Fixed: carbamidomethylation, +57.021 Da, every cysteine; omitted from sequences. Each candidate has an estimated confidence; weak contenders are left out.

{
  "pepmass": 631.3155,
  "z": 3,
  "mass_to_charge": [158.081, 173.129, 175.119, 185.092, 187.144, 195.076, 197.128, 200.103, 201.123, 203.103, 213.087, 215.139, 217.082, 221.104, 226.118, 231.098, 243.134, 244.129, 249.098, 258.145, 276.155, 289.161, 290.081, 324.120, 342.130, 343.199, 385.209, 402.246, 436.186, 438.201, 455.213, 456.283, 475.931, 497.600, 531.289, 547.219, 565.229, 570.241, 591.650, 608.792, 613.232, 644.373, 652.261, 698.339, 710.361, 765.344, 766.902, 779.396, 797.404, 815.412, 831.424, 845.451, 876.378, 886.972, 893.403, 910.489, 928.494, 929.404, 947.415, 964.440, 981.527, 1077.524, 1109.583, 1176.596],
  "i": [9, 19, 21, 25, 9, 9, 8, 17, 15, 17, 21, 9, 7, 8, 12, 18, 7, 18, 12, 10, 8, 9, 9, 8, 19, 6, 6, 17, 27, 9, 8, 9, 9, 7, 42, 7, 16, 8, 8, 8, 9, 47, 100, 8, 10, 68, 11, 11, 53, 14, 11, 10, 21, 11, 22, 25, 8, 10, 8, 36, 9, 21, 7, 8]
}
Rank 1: ETELN[Deamidated]KVIAQLSECEK, almost certain
Mods: deamidation on N5
Elemental formula: C79H134N20O31S
Monoisotopic mass: 1890.9245 Da
Mass error: +0.1 ppm
Explained intensity: 69%
Backbone bonds with an ion: 12 of 15
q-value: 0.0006
Species: Homo sapiens
Order taken from the database: E1-T2, N5-K6, E15-K16
Assigned peaks: 173.129: internal LS-CO, 200.103: internal AQ, 201.123: internal LS, 203.103: a2, 213.087: b2-H2O, 215.139: internal EL-CO, 217.082: internal SE, 231.098: b2, 243.134: internal EL, 244.129: internal N[Deamidated]K, 258.145: y2-H2O, 276.155: y2, 290.081: internal EC, 342.130: b3-H2O, 343.199: internal N[Deamidated]KV, 436.186: y3, 438.201: y7-H2O^2, 455.213: b4-H2O, 456.283: internal LN[Deamidated]KV, 547.219: y4-H2O, 565.229: y4, 570.241: b5-H2O, 652.261: y5, 698.339: b6-H2O, 710.361: y12^2, 765.344: y6, 766.902: y13^2, 797.404: b7-H2O, 815.412: b7, 831.424: y14^2, 876.378: y7-NH3, 893.403: y7, 910.489: b8-H2O, 928.494: b8, 947.415: y8-NH3, 964.440: y8, 981.527: b9-H2O, 1077.524: y9, 1109.583: b10-H2O, 1176.596: y10

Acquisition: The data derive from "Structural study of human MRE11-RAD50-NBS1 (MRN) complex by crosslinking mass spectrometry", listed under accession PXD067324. The analysed material came from Homo sapiens. Recorded for this sample: material: purified recombinant MRN complex with ATM and DNA; strain: Expi293F (expression host); treatment: BS3 crosslinking with 80 bp dsDNA, ATP and ATM; extract: in-gel trypsin digest. Enzymatic digestion was performed using trypsin. Measured on Orbitrap Exploris 480. Where isotope peaks gave a fragment's charge, it was converted to its singly charged m/z.